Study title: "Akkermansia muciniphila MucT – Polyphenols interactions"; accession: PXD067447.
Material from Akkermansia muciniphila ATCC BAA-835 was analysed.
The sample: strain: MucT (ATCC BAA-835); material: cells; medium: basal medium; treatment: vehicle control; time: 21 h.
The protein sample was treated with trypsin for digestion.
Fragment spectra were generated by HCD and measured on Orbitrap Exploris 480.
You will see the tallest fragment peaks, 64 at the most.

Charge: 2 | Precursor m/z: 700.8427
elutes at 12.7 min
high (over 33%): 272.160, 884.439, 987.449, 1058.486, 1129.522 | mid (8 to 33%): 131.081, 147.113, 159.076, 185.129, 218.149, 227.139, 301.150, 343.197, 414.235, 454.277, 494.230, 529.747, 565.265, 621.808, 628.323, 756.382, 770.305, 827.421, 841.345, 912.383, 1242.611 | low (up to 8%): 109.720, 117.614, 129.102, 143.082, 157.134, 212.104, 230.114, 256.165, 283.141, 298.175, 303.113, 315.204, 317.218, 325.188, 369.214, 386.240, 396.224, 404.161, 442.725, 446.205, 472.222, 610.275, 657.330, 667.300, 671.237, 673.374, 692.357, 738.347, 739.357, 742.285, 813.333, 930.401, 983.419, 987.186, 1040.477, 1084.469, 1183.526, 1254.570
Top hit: SALAACGAQC(pam)HVAK (very likely)
Modifications: propionamide on C10; Theoretical neutral mass: 1399.6700 Da; Mass error: +0.6 ppm; Explained intensity: 81%; From protein: Large ribosomal subunit protein uL10 (rplJ, B2UQY4); Location: 40-53; Order not shown by the fragments: none
Explained peaks: {"147.113": "y(1)", "218.149": "y(2)", "317.218": "y(3)", "454.277": "y(4)", "628.323": "y(5)", "756.382": "y(6)", "827.421": "y(7)", "884.439": "y(8)", "442.725": "y(8)²⁺", "987.449": "y(9)", "494.230": "y(9)²⁺", "1058.486": "y(10)", "529.747": "y(10)²⁺", "1129.522": "y(11)", "565.265": "y(11)²⁺", "1242.611": "y(12)", "621.808": "y(12)²⁺", "657.330": "y(13)²⁺", "159.076": "b(2)", "272.160": "b(3)", "343.197": "b(4)", "414.235": "b(5)", "1084.469": "b(11)", "1183.526": "b(12)", "1254.570": "b(13)", "129.102": "y(1)-H2O", "739.357": "y(6)-NH3", "325.188": "b(4)-H2O", "396.224": "b(5)-H2O", "131.081": "a(2)", "315.204": "a(4)", "386.240": "a(5)", "143.082": "int AA", "157.134": "int AL-CO", "185.129": "int AL", "256.165": "int ALA", "303.113": "int QC(pam)"}